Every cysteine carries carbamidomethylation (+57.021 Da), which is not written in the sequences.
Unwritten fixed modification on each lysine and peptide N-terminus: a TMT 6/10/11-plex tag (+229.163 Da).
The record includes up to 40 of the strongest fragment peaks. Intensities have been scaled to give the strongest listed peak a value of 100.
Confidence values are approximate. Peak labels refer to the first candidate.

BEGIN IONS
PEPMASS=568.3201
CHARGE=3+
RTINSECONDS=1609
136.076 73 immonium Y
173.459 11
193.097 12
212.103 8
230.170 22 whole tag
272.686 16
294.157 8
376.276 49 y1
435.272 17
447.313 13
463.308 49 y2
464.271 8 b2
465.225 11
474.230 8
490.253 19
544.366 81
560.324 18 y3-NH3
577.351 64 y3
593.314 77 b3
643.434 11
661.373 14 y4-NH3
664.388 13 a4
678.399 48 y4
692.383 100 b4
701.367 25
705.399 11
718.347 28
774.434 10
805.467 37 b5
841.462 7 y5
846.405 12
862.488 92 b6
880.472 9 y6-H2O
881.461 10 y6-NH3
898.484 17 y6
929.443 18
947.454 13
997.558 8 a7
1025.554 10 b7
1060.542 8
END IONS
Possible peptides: {"SFEVLGYTNSK": "near certain, 99%"}
Chemical formula: C72[13C]8H125N15[15N]2O23; Calculated mass: 1701.9343 Da; Matched intensity: 68%; Bonds covered: 9 of 10; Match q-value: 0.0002; Measured neutral mass: 1701.938 Da; Stretches of unproven order: S1-F2
Apparently also in the isolation window: EMPMQTLVPAK, charge 3, m/z 568.33; its peaks: 447.313 (y2), 490.253 (b2), 544.366 (y3), 643.434 (y4), 718.347 (b4), 846.405 (b5), 947.454 (b6), 1060.542 (b7)

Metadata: The biological material was derived from Homo sapiens. Sample details: material: sperm from semen; clinical group: normal. Proteins were cut into peptides with trypsin. Recorded with HCD fragmentation (instrument: Orbitrap Fusion).